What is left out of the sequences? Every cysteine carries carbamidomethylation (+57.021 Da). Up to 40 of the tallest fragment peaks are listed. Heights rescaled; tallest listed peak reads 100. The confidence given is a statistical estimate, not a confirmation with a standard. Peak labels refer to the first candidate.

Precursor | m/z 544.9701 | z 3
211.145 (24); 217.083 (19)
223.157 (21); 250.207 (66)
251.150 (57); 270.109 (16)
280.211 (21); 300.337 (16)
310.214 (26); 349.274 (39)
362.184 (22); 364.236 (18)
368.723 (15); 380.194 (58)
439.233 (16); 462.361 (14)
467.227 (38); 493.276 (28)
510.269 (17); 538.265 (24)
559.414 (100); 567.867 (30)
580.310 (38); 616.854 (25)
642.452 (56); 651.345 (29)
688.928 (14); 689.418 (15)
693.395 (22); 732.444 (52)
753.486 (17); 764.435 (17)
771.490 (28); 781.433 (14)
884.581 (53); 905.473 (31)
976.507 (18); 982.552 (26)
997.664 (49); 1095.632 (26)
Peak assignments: 250.207 (y2+ +VK[Label:2H(4)]), 349.274 (y3+ +V), 462.361 (y4+ +L), 559.414 (y5+ +P), 280.211 (y5++), 982.552 (y8+ +LET[Phospho]), 1095.632 (y9+ +L), 616.854 (y10++ +H), 781.433 (y13++ +SEL), 538.265 (b5+), 651.345 (b6+ +L), 764.435 (b7+ +L), 642.452 (y6-H3PO4+), 771.490 (y7-H3PO4+), 884.581 (y8-H3PO4+), 997.664 (y9-H3PO4+), 567.867 (y10-H3PO4++), 688.928 (y12-H3PO4++), 732.444 (y13-H3PO4++), 270.109 (b3-H2O+), 976.507 (b9-H3PO4+), 510.269 (a5+), 211.145 (PL internal), 217.083 (SE internal), 223.157 (LH-CO internal), 251.150 (LH internal), 310.214 (PLV internal), 362.184 (ELH-H2O internal), 364.236 (LHL internal), 380.194 (ELH internal), 467.227 (SELH internal), 493.276 (ELHL internal)
Putative peptide: ASELHLLET[Phospho]PLVVK[Label:2H(4)] (very strong)
PTMs: phosphorylation on T9 and a SILAC label on K14 | Elemental formula: C71H118[2H]4N17O24P | Calculated mass: 1631.8837 Da | Explained intensity: 86% | Bond coverage: 9 of 13 | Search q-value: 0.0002 | Species: Homo sapiens | Measured neutral mass: 1631.888 Da | Residues whose order the peaks leave open: S2-L4, E8-T9, V13-K14

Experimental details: The sample derives from Homo sapiens. Recorded for this sample: strain: Jurkat (CD22BBz CAR clone) co-incubated with NALM6; material: cells; time: 15 min co-incubation; extract: phosphopeptides (TiO2 and Fe-NTA enrichment); fraction: high pH fraction 11. The proteins were cleaved with trypsin. Spectra were recorded on Q Exactive HF-X using HCD fragmentation.